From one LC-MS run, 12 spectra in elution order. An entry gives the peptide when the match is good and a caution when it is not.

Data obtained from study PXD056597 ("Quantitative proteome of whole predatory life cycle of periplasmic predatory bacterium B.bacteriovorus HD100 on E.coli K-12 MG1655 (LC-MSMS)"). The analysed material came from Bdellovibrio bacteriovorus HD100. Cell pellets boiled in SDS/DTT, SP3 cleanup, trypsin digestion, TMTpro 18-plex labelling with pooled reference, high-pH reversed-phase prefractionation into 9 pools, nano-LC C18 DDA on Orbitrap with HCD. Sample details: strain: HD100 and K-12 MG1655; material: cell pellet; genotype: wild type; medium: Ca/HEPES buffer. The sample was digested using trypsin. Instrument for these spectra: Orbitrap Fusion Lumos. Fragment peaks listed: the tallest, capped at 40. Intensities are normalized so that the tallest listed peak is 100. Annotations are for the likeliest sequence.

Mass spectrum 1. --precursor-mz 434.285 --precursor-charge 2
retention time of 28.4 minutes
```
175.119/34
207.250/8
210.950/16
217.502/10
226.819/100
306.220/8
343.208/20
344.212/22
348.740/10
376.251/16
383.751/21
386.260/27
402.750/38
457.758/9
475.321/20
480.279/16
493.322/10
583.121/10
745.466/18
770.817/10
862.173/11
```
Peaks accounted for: nothing assigned
Candidate: unidentified
Precursor neutral mass: 866.555 Da

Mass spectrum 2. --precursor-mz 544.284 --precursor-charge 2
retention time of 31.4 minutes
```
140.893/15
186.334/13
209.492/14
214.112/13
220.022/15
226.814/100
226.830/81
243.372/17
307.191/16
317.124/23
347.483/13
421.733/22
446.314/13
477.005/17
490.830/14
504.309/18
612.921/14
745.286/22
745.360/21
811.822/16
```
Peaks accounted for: nothing assigned
Candidate: unknown
Precursor neutral mass: 1086.553 Da

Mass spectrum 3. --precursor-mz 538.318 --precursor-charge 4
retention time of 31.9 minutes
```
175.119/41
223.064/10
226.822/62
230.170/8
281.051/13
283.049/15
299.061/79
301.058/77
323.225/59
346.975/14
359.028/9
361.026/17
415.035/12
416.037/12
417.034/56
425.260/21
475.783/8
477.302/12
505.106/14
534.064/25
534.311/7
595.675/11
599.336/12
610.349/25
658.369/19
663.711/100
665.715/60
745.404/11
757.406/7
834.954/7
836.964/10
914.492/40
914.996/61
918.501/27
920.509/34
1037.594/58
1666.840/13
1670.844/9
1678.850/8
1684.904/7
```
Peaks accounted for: nothing assigned
Candidate: no peptide assigned
Precursor neutral mass: 2149.243 Da

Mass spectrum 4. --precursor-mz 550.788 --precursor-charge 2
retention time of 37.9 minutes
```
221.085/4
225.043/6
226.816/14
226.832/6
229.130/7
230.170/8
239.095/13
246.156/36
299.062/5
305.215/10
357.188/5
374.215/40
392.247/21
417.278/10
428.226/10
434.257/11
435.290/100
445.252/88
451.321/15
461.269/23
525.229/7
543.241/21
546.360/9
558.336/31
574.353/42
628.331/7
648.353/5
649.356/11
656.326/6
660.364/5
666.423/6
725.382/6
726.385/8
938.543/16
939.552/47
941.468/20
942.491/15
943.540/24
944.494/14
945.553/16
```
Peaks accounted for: nothing assigned
Candidate: not identified
Precursor neutral mass: 1099.561 Da

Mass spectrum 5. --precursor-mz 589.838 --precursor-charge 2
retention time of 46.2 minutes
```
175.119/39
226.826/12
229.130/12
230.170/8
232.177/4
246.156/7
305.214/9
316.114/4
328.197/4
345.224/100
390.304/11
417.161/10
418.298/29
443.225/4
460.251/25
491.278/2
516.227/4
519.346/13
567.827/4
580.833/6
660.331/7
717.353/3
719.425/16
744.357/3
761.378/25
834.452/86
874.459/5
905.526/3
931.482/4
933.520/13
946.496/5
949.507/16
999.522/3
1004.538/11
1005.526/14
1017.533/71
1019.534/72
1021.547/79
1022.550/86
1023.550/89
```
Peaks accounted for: y1 (175.12), y2-NH3 (229.13), y2 (246.16), whole tag (305.21), internal-AED (316.11), y3-NH3 (328.20), y3 (345.22), a1 (390.30), internal-TAED (417.16), b1 (418.30), y4-NH3 (443.23), y4 (460.25), b2 (519.35), prec-H2O++ (580.83), y6 (660.33), b4 (719.43), y7-NH3 (744.36), y7 (761.38), b5 (834.45), a6 (905.53), b6 (933.52)
Candidate: [TMTpro]-ITAEDVAR - very likely
Source protein: Dipeptide transport system permease protein DppB (appB, Q6ML30); Location: 45-52; Precursor neutral mass: 1177.661 Da

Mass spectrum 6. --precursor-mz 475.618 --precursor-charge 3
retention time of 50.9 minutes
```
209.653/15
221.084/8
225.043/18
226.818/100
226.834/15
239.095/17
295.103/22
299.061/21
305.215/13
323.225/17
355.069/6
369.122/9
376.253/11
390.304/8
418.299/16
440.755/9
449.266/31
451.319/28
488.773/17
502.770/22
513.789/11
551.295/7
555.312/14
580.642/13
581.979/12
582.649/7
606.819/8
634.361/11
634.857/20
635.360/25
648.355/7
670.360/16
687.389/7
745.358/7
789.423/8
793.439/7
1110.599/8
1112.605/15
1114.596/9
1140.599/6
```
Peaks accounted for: nothing assigned
Candidate: no confident match
Precursor neutral mass: 1423.832 Da

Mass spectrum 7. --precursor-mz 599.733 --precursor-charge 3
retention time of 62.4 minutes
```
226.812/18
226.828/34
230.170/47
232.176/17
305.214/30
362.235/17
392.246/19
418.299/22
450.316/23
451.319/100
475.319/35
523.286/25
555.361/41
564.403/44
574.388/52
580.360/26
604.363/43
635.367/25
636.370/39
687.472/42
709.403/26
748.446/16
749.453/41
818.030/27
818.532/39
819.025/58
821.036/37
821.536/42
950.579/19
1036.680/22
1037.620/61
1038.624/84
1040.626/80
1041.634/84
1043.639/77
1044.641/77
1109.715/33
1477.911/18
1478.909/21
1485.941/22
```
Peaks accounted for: nothing assigned
Candidate: no confident match
Precursor neutral mass: 1796.177 Da

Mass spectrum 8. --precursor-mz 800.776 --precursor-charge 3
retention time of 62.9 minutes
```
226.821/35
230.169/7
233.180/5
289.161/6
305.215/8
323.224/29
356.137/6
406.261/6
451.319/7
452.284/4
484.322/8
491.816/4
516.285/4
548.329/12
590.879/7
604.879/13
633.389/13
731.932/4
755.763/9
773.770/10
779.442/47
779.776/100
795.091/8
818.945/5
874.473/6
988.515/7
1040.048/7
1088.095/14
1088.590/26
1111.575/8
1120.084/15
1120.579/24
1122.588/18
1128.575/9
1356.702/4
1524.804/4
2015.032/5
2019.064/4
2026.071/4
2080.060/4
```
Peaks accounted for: nothing assigned
Candidate: no peptide assigned
Precursor neutral mass: 2399.306 Da

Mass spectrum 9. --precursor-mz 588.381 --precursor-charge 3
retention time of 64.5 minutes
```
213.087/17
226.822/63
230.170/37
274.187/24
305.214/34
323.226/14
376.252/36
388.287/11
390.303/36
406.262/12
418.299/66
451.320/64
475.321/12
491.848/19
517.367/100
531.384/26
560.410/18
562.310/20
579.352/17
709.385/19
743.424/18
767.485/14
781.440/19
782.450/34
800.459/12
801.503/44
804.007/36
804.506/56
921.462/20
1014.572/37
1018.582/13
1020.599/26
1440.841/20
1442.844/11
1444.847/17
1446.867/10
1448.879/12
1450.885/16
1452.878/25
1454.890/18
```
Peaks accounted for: whole tag (305.21), b1 (406.26), y1 (451.32), y3++ (491.85), b4 (781.44)
Candidate: [TMTpro]-TFIDK[TMTpro]VK[TMTpro] - long shot
Precursor neutral mass: 1762.121 Da

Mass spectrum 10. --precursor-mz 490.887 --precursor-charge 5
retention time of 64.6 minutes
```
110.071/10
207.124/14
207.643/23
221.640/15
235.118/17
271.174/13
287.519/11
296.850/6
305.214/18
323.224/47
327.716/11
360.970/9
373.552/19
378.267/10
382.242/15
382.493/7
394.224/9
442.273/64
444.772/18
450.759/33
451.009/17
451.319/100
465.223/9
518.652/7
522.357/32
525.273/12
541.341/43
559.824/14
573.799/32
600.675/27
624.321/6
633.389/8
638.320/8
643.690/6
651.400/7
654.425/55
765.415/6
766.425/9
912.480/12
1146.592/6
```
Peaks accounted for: nothing assigned
Candidate: unassigned
Precursor neutral mass: 2449.399 Da

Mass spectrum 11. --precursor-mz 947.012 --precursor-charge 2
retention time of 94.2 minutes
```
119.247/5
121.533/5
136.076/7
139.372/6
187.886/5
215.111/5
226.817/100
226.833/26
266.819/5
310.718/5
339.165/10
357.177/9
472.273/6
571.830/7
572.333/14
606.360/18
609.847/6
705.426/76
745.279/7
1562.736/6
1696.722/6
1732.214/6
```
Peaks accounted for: nothing assigned
Candidate: not identified
Precursor neutral mass: 1892.009 Da

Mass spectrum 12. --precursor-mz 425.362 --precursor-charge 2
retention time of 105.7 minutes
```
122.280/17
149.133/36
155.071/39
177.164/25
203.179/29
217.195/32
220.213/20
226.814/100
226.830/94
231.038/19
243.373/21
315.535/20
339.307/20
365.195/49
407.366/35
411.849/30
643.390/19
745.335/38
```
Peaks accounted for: nothing assigned
Candidate: no peptide assigned
Precursor neutral mass: 848.709 Da